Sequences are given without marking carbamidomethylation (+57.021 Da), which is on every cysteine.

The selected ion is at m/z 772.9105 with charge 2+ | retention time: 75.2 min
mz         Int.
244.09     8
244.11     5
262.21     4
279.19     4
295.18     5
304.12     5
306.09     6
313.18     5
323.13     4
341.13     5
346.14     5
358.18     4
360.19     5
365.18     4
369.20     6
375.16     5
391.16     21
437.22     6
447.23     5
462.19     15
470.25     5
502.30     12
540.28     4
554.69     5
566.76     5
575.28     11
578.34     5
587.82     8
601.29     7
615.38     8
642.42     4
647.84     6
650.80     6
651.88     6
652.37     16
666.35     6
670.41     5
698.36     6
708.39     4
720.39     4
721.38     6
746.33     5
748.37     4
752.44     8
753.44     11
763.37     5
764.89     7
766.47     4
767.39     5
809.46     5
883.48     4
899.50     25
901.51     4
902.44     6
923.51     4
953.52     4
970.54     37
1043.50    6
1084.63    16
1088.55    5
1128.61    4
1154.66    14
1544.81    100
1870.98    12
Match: DQFALAFHLINQK, probability 99%
Modifications: none | Precursor error: -5.3 ppm | Bond coverage: 8 of 12 | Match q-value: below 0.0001 | From protein: Epidermal growth factor receptor pathway substrate 15 (EPS15, A0A3Q1NM87) | Residues whose order the peaks leave open: D1-Q2, I10-K13
Peaks accounted for: b2 (244.09); b3 (391.16); b4 (462.19); y4 (502.30); b5 (575.28); y5 (615.38); y6 (752.44); y7 (899.50); y8-17 (953.52); y8 (970.54); y10 (1154.66); p (1544.81)

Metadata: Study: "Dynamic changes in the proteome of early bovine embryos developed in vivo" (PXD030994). The analysed material came from Bos taurus. Peptides were generated by digestion with trypsin. Data acquired on timsTOF Pro.